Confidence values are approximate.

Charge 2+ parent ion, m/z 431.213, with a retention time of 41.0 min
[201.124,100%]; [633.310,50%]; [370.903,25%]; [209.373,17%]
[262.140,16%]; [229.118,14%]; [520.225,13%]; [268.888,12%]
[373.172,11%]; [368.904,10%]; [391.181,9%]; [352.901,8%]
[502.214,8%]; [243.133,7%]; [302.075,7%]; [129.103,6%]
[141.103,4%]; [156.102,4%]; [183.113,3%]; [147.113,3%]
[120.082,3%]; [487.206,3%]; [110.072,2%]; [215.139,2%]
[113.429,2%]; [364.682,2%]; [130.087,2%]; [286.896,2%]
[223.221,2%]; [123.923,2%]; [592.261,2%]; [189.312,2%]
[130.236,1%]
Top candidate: DILEEDK
ID confidence: very high, 99%
Alternative assignments: none found
Monoisotopic mass: 860.4127 Da | Matched intensity: 69% | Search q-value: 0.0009 | Measured neutral mass: 860.411 Da | Order not fixed by the main ion series: D1-I2
Peak assignments: y1 = 147.113 | y2 = 262.140 | y3 = 391.181 | y4 = 520.225 | y5 = 633.310 | b2 = 229.118 | y1-H2O = 129.103 | y1-NH3 = 130.087 | y3-H2O = 373.172 | y4-H2O = 502.214 | a2 = 201.124 | int. LE-CO = 215.139 | int. LE = 243.133 | int. LEED = 487.206

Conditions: The sample derives from Arabidopsis thaliana. Sample details: strain: Columbia-0; genotype: wild type. Enzyme used for proteolysis: trypsin. Fragmentation: HCD; instrument: Q Exactive HF.